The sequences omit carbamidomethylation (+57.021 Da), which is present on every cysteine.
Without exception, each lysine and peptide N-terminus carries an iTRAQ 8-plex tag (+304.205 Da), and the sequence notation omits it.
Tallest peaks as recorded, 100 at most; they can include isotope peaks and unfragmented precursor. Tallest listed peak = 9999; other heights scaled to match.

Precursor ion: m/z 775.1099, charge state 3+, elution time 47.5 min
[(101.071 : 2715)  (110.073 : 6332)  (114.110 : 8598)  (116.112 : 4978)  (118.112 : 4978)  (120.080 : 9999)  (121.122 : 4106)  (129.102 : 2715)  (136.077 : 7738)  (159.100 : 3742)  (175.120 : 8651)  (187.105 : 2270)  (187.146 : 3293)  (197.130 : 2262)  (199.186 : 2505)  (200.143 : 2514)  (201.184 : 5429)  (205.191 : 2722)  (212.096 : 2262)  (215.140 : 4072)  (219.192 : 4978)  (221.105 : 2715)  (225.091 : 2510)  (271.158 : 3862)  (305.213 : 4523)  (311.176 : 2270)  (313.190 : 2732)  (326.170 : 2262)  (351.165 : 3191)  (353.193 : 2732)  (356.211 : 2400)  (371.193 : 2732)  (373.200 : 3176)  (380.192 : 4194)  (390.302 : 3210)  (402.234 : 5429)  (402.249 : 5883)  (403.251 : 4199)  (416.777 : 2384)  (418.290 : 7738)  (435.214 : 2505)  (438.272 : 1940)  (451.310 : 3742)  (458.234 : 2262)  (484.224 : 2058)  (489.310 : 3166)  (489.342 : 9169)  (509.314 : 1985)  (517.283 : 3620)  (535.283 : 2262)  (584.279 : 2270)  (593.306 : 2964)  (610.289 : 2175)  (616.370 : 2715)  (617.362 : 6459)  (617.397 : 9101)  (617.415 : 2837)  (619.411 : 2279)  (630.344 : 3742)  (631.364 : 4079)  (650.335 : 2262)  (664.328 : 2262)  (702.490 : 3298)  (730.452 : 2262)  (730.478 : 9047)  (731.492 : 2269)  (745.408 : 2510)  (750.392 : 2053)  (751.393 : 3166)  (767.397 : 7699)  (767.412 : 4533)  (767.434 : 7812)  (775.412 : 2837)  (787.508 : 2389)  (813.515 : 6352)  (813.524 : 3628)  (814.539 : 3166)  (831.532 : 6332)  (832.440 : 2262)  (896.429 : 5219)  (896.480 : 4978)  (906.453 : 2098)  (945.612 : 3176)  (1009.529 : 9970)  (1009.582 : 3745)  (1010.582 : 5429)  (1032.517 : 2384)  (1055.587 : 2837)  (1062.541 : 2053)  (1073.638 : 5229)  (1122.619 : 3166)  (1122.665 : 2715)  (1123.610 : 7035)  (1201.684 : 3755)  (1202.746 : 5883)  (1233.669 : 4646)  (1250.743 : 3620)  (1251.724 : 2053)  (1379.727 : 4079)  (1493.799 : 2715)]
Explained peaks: 101.07 (Q immonium); 110.07 (H immonium); 114.11 (reporter); 116.11 (reporter); 118.11 (reporter); 121.12 (reporter); 175.12 (y1); 305.21 (cleaved tag); 313.19 (AQL internal); 371.19 (LEQ internal); 380.19 (LEH internal); 390.30 (a1); 402.25 (y3); 418.29 (b1); 489.34 (b2); 517.28 (y4); 617.40 (b3); 730.48 (b4); 750.39 (y6-NH3); 767.41 (y6); 813.52 (b5-H2O); 831.53 (b5); 1009.53 (y8); 1009.58 (b15-H2O^2); 1073.64 (b7); 1122.62 (y9); 1233.67 (y10-NH3); 1379.73 (y11)
First choice: LAQLTLEQILEHLDNLR, probability 99%
Molecular formula: C96[13C]7H175N28[15N]O31
Calculated mass: 2322.3214 Da
Matched intensity: 38%
Species: Felis catus
Neutral mass: 2322.308 Da

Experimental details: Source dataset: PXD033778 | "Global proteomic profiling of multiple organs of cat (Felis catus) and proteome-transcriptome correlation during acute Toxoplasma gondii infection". The sample under study is from Felis catus. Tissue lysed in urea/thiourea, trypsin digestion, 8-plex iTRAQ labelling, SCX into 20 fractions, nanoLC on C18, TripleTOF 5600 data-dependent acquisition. Sample details: time: 7 days post-infection. Digest: trypsin. Note that the instrument was TripleTOF 5600.